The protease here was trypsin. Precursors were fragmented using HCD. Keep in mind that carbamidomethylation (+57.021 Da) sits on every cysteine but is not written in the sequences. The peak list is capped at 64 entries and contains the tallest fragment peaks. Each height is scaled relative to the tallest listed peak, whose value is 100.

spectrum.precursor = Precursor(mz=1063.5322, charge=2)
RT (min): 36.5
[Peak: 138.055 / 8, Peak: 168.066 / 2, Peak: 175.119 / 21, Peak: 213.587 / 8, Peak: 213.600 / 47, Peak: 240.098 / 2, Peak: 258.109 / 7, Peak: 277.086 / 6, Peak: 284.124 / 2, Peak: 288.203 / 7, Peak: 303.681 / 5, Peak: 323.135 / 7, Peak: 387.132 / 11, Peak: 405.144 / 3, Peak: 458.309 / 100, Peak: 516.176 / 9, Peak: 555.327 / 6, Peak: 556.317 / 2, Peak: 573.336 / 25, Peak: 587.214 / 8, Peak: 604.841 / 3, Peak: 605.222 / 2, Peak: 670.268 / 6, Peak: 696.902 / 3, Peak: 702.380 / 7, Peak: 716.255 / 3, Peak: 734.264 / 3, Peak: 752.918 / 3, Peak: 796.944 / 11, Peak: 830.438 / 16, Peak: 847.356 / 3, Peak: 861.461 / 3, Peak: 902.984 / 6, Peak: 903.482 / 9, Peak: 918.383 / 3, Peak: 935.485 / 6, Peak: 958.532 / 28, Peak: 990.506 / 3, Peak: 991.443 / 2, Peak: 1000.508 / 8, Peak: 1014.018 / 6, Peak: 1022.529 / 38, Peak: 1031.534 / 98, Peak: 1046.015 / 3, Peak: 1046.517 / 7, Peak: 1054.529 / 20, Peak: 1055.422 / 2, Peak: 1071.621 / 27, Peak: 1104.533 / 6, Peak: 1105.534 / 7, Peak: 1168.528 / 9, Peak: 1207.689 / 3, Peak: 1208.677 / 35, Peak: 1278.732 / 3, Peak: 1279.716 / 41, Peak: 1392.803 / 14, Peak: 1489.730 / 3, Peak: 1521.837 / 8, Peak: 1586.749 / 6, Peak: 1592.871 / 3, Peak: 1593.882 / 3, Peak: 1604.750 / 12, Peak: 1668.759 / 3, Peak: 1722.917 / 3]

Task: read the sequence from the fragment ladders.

Precursor at m/z 1063.5322 and 2+, hence neutral mass 2125.050 Da.

We read the y series from the C-terminus, starting from water plus a proton (19.018):
y1 175.119: +156.101 = R
y2 288.203: +113.084 = L/I
y4 458.309: +170.106 = perhaps A + V, or G + L/I (order unknown)
y5 573.336: +115.027 = tentatively D
y6 702.380: +129.044 = E
y7 830.438: +128.058 = Q
y8 958.532: +128.094 = K
y9 1071.621: +113.089 = L/I
y10 1208.677: +137.056 = H
y11 1279.716: +71.039 = A
y12 1392.803: +113.087 = L/I
y13 1521.837: +129.034 = E
y14 1592.871: +71.034 = A
From the last y ion to the whole peptide (MH+): 533.19 = an open gap

We read the b series from the N-terminus, starting from a proton (1.007):
b2 258.109: +257.102 = perhaps A + W, or C(+57.02) + P, or E + Q (order unknown)
b3 405.144: +147.035 = M(+15.99)
b5 605.222: +200.078 = perhaps A + E (order unknown)
b6 734.264: +129.042 = E
b7 847.356: +113.092 = L/I
b8 918.383: +71.027 = A
b10 1168.528: +250.145 = perhaps H + L/I (order unknown)
b ion 1668.759: +500.231 = an open gap

Between the cleavages of b 405.144 and y 1592.871, by the precursor mass: 129.05 = E

What the steps support is <gap 257.102>M(+15.99)EAELAHLKQE<gap 115.027><gap 170.106>LR; they leave the rest open. L stands for leucine or isoleucine, which have the same mass.

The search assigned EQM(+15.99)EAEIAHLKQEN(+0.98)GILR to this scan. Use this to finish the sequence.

Gap 257.102 -> EQ (257.101)
Gap 115.027 -> N(+0.98) (115.027)
Gap 170.106 -> GI (170.106)
The whole peptide comes to 2125.047 Da, against 2125.050 measured.

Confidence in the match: very high
Marked peaks:
175.119 y1
240.098 b2-H2O
258.109 b2
277.086 int(M(+15.99)E)
288.203 y2
387.132 b3-H2O
405.144 b3
458.309 y4
516.176 b4-H2O
556.317 y5-NH3
573.336 y5
587.214 b5-H2O
604.841 y10++
605.222 b5
670.268 b6-CH4SO
696.902 y12++
702.380 y6
716.255 b6-H2O
734.264 b6
752.918 y13-NH3++
796.944 y14++
830.438 y7
847.356 b7
861.461 y15++
918.383 b8
958.532 y8
990.506 y17-NH3++
991.443 b9-CH4SO
1031.534 precursor-CH4SO++
1054.529 precursor-H2O++
1071.621 y9
1104.533 b10-CH4SO
1105.534 b10-CH4SO isotope
1168.528 b10
1208.677 y10
1279.716 y11
1392.803 y12
1489.730 b13-CH4SO
1521.837 y13
1592.871 y14
1593.882 y14 isotope
1604.750 b14-CH4SO
1668.759 b14